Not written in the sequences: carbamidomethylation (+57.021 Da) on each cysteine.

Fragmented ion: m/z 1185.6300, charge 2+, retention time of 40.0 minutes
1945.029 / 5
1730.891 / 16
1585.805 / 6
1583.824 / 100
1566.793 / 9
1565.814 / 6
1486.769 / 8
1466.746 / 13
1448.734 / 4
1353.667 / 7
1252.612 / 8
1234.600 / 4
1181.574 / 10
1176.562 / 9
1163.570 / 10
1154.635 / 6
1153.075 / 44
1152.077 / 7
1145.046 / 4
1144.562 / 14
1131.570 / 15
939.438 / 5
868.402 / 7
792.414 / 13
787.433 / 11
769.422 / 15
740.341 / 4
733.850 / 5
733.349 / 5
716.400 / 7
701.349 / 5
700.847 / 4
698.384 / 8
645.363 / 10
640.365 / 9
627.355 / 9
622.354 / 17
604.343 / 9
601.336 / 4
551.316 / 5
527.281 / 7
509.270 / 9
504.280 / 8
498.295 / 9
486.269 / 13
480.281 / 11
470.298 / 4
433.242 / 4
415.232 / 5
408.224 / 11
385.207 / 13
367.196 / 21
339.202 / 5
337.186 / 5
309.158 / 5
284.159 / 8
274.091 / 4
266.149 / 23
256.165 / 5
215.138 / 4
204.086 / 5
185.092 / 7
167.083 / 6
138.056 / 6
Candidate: AAPSVTLFPPSSEELQANKATLV
How sure: 60%
What each peak is: 266.149 is int PSV-H2O, 284.159 is int PSV, 309.158 is b4-H2O, 385.207 is int PSVT, 408.224 is b5-H2O, 415.232 is int NKAT, 509.270 is b6-H2O, 527.281 is b6, 622.354 is b7-H2O, 640.365 is b7, 645.363 is int PSVTLF, 769.422 is b8-H2O, 787.433 is b8, 792.414 is y15++, 1486.769 is y14, 1565.814 is y15-H2O, 1566.793 is y15-NH3, 1583.824 is y15, 1730.891 is y16, 1945.029 is y18

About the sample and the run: In terms of species, the sample is from Homo sapiens. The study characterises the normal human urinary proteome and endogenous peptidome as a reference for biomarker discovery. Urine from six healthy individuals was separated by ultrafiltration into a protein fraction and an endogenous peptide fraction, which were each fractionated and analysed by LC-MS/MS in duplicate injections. Recorded for this sample: material: urine; clinical group: healthy; extract: protein fraction (ultrafiltration retentate, digested); fraction: fraction 3-5; method: LC-MS/MS, Q Exactive. These are HCD spectra.